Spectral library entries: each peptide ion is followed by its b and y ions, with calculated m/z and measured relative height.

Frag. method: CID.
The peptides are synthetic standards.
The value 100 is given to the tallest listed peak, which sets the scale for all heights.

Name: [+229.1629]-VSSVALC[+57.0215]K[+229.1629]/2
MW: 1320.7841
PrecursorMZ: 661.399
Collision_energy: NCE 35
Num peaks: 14
329.24 36 b(1)
376.28 30 y(1)
416.27 19 b(2)
503.30 26 b(3)
536.31 52 y(2)
602.37 42 b(4)
649.39 36 y(3)
673.41 41 b(5)
720.43 70 y(4)
786.49 35 b(6)
819.50 21 y(5)
906.53 24 y(6)
946.52 14 b(7)
993.56 100 y(7)

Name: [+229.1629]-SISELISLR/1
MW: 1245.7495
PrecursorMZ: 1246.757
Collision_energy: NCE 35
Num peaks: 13
375.24 1 y(3)
430.29 10 b(2)
488.32 2 y(4)
517.32 10 b(3)
601.40 34 y(5)
646.36 64 b(4)
730.45 5 y(6)
759.45 100 b(5)
817.48 5 y(7)
872.53 100 b(6)
930.56 8 y(8)
959.56 68 b(7)
1072.65 38 b(8)

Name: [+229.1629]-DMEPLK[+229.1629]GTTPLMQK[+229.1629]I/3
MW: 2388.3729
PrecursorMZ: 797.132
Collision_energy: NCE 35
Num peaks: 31
345.20 14 b(1)
476.24 4 b(2)
479.80 2 y(6)(2+)
489.36 5 y(2)
530.33 3 y(7)(2+)
580.85 2 y(8)(2+)
586.84 9 b(6)(2+)
605.28 17 b(3)
609.36 1 y(9)(2+)
615.35 4 b(7)(2+)
617.42 9 y(3)
665.88 12 b(8)(2+)
702.33 11 b(4)
716.40 27 b(9)(2+)
748.46 13 y(4)
764.93 100 b(10)(2+)
815.42 5 b(5)
821.47 8 b(11)(2+)
844.53 2 y(11)(2+)
861.54 3 y(5)
886.99 8 b(12)(2+)
893.06 32 y(12)(2+)
951.02 9 b(13)(2+)
957.58 6 y(13)(2+)
958.60 30 y(6)
1023.10 12 y(14)(2+)
1059.64 8 y(7)
1129.65 2 b(14)(2+)
1160.69 3 y(8)
1172.67 2 b(6)
1217.71 8 y(9)

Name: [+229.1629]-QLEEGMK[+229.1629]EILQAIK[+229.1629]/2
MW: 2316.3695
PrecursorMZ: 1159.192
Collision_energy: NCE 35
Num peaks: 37
358.23 7 b(1)
376.28 52 y(1)
471.31 19 b(2)
489.36 30 y(2)
560.40 33 y(3)
600.36 31 b(3)
637.86 6 b(7)(2+)
688.46 26 y(4)
702.38 33 b(8)(2+)
729.40 39 b(4)
758.93 28 b(9)(2+)
766.49 9 y(9)(2+)
786.42 19 b(5)
795.00 26 y(10)(2+)
801.54 35 y(5)
815.47 35 b(10)(2+)
859.52 22 y(11)(2+)
879.50 70 b(11)(2+)
914.62 100 y(6)
917.46 33 b(6)
924.04 17 y(12)(2+)
971.56 72 b(13)(2+)
980.58 46 y(13)(2+)
1043.67 35 y(7)
1274.72 20 b(7)
1400.92 17 y(8)
1403.76 48 b(8)
1516.84 33 b(9)
1531.96 6 y(9)
1588.99 35 y(10)
1629.93 30 b(10)
1718.03 17 y(11)
1757.99 28 b(11)
1829.02 28 b(12)
1847.07 7 y(12)
1942.11 35 b(13)
1960.16 11 y(13)

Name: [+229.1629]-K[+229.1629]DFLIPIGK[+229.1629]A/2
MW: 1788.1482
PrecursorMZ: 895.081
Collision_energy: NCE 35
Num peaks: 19
447.31 4 y(2)
504.33 17 y(3)
538.35 2 b(5)(2+)
587.43 13 b(1)
617.42 3 y(4)
643.42 4 b(7)(2+)
702.46 45 b(2)
714.47 100 y(5)
827.56 13 y(6)
849.52 17 b(3)
850.56 30 b(9)(2+)
940.64 5 y(7)
962.61 45 b(4)
1075.69 74 b(5)
1087.71 30 y(8)
1172.74 2 b(6)
1202.73 10 y(9)
1285.83 8 b(7)
1342.85 3 b(8)

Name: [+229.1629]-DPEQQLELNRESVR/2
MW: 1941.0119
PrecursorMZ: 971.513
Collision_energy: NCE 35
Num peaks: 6
345.20 1 b(1)
686.37 3 y(11)(2+)
791.41 3 b(11)(2+)
799.42 100 y(13)(2+)
873.49 1 y(7)
1069.54 1 b(7)

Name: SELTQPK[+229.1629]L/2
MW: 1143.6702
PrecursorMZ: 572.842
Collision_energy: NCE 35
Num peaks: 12
217.08 3 b(2)
330.17 9 b(3)
357.74 3 y(4)(2+)
408.26 10 y(5)(2+)
431.21 14 b(4)
464.81 14 y(6)(2+)
489.36 5 y(2)
507.30 47 b(7)(2+)
529.33 26 y(7)(2+)
586.41 100 y(3)
714.47 12 y(4)
815.52 10 y(5)

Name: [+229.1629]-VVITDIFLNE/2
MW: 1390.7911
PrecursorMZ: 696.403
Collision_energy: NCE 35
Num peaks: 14
262.10 26 y(2)
329.24 1 b(1)
375.19 21 y(3)
428.31 4 b(2)
522.26 28 y(4)
541.39 13 b(3)
635.34 4 y(5)
642.44 6 b(4)
757.47 10 b(5)
851.41 3 y(7)
870.55 100 b(6)
964.50 3 y(8)
1017.62 72 b(7)
1130.70 71 b(8)

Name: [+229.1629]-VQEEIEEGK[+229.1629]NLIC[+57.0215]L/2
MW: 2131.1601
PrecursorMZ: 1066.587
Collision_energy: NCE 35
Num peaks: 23
329.24 9 b(1)
457.30 13 b(2)
586.34 17 b(3)
715.38 39 b(4)
750.92 22 b(9)(2+)
807.94 61 b(10)(2+)
828.47 29 b(5)
864.48 71 b(11)(2+)
957.51 51 b(6)
989.60 12 y(6)
1001.04 100 b(13)(2+)
1046.62 63 y(7)
1086.55 43 b(7)
1143.57 9 b(8)
1175.67 34 y(8)
1304.71 32 y(9)
1417.79 26 y(10)
1500.83 8 b(9)
1546.83 17 y(11)
1614.87 3 b(10)
1675.88 12 y(12)
1727.96 4 b(11)
1803.94 16 y(13)